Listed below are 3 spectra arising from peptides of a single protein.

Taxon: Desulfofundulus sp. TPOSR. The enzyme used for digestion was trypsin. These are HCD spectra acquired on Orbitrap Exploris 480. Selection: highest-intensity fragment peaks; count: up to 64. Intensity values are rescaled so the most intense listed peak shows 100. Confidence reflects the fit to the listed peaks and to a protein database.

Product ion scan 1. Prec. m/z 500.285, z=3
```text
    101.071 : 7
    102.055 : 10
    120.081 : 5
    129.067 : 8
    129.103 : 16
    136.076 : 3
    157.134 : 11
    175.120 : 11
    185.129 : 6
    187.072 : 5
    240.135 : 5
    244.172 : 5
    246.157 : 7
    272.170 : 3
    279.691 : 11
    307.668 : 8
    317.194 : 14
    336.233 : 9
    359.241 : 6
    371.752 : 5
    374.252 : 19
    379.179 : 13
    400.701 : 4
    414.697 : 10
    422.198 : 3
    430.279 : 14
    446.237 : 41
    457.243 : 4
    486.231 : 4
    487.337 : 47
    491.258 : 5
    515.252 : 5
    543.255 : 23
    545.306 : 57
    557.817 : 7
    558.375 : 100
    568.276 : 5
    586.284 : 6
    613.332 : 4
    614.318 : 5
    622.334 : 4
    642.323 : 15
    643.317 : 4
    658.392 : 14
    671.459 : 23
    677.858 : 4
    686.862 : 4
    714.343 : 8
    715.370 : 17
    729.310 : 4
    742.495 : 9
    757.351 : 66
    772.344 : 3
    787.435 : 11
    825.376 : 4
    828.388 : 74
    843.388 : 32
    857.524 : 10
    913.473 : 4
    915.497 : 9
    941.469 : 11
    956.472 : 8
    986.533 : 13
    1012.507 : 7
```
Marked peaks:
- 374.252: y3
- 487.337: y4
- 244.172: y4++
- 558.375: y5
- 279.691: y5++
- 671.459: y6
- 336.233: y6++
- 742.495: y7
- 371.752: y7++
- 857.524: y8
- 486.231: b4
- 543.255: b5
- 642.323: b6
- 757.351: b7
- 379.179: b7++
- 828.388: b8
- 414.697: b8++
- 941.469: b9
- 1012.507: b10
- 129.103: y1-H2O
- 913.473: a9
- 157.134: internal-AL-CO
- 185.129: internal-AL
- 187.072: internal-EG
- 102.055: imm. E
Likeliest peptide: AREEGVDALALARK
Certainty: near certain

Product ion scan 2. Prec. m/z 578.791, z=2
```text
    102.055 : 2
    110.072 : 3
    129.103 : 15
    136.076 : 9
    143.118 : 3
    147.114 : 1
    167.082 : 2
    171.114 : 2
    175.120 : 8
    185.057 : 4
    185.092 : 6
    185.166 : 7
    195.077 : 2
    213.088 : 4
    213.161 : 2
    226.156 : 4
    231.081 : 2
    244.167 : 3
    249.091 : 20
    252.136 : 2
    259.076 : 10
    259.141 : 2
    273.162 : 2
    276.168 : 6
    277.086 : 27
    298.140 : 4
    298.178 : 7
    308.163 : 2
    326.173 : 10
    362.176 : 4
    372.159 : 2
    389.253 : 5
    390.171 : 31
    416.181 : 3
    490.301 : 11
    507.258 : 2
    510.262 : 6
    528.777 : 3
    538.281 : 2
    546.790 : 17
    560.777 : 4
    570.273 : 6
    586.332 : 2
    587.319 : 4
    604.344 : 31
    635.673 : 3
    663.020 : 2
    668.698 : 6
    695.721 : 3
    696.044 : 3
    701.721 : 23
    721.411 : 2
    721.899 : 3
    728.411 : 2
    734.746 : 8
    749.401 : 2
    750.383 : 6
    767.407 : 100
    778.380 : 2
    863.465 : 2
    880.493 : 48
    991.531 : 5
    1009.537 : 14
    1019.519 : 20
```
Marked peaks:
- 175.120: y1
- 276.168: y2
- 389.253: y3
- 490.301: y4
- 604.344: y5
- 767.407: y6
- 880.493: y7
- 1009.537: y8
- 277.086: b2
- 390.171: b3
- 259.141: y2-NH3
- 586.332: y5-H2O
- 587.319: y5-NH3
- 749.401: y6-H2O
- 750.383: y6-NH3
- 863.465: y7-NH3
- 991.531: y8-H2O
- 213.088: b2-CH4SO
- 259.076: b2-H2O
- 326.173: b3-CH4SO
- 372.159: b3-H2O
- 249.091: a2
- 362.176: a3
- 546.790: parent-CH4SO++
- 570.273: parent-NH3++
- 102.055: imm. E
- 136.076: imm. Y
Likeliest peptide: M[Oxidation]EIYNTLTR
Certainty: near certain

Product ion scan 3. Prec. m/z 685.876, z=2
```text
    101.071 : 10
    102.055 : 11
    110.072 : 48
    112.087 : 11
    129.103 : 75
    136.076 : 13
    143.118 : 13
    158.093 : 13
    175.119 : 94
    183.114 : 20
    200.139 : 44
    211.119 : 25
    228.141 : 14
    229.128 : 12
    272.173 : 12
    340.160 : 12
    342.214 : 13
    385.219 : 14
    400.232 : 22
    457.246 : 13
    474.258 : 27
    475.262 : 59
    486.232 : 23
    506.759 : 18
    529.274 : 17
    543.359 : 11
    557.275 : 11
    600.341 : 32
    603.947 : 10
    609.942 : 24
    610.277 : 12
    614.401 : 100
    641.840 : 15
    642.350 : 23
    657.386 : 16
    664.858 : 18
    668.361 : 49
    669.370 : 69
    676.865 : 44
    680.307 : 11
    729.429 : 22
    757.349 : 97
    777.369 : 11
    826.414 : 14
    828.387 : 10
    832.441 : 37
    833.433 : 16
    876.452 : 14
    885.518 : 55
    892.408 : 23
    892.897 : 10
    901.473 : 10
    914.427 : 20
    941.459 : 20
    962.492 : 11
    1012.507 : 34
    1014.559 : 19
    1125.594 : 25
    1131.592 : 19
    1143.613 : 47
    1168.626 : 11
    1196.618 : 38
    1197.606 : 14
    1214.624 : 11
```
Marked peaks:
- 175.119: y1
- 543.359: y5
- 614.401: y6
- 729.429: y7
- 885.518: y9
- 1014.559: y10
- 1143.613: y11
- 486.232: b4
- 757.349: b7
- 828.387: b8
- 1012.507: b10
- 506.759: b10++
- 1125.594: b11
- 1196.618: b12
- 158.093: y1-NH3
- 229.128: y2-NH3
- 342.214: y3-NH3
- 641.840: y12-NH3++
- 211.119: b2-NH3
- 340.160: b3-NH3
- 676.865: parent-H2O++
- 102.055: imm. E
- 112.087: imm. R-NH3
Likeliest peptide: AREEGVDALALAR
Certainty: near certain

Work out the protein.
Cysteine--tRNA ligase (cysS, A0A1M6G3N2, Desulfofundulus thermosubterraneus).

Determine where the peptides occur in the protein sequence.
MEIYNTLTR (1-9), AREEGVDALALAR (77-89), AREEGVDALALARK (77-90).

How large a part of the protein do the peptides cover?
23 of 483 residues covered (5%).